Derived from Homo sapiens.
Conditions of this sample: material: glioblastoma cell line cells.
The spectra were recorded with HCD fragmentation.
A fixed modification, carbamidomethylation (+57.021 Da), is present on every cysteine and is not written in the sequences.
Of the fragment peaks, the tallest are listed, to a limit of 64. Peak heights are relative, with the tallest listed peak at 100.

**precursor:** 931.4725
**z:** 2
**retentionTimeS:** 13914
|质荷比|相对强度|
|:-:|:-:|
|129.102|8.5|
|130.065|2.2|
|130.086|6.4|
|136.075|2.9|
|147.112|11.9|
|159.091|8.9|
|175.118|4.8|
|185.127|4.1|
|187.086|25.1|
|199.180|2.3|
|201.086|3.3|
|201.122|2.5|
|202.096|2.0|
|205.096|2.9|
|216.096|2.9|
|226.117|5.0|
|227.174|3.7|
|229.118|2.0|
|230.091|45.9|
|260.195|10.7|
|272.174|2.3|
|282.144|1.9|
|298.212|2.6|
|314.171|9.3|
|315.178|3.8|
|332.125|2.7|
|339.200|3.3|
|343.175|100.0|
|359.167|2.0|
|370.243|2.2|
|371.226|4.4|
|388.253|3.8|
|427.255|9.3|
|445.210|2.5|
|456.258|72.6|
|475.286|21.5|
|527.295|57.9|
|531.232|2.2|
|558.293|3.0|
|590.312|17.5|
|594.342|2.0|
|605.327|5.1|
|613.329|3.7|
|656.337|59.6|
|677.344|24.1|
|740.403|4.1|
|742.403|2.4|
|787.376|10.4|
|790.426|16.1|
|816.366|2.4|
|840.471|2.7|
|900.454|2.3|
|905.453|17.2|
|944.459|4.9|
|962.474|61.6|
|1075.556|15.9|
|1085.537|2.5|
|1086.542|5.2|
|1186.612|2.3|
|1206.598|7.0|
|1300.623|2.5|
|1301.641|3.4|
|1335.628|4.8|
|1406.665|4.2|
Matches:
#1 (carb)-WLLAEMLGDLSDSQLK [almost certain]
Elemental formula: C82H132N20O27S; Calculated monoisotopic mass: 1860.9292 Da; Intensity explained: 87%; Backbone bonds with an ion: 15 of 15
Peak assignments: y1 147.11, y2 260.20, y3 388.25, y4 475.29, y5 590.31, y6 677.34, y7 790.43, y8 905.45, y9 962.47, y10 1075.56, y11 1206.60, y12 1335.63, y13 1406.67, b1 230.09, b2 343.18, b3 456.26, b4 527.30, b5 656.34, b6 787.38, b7 900.45, y1-H2O 129.10, y1-NH3 130.09, y3-H2O 370.24, y3-NH3 371.23, y9-H2O 944.46, a1 202.10, a2 315.18, internal-LA 185.13, internal-LL-CO 199.18, internal-AE 201.09, internal-LS 201.12, internal-SQ 216.10, internal-LL 227.17, internal-DL 229.12, internal-LLA 298.21, internal-LAE 314.17, internal-AEM 332.13, internal-LLAE 427.26, internal-LAEM 445.21, Imm-W 159.09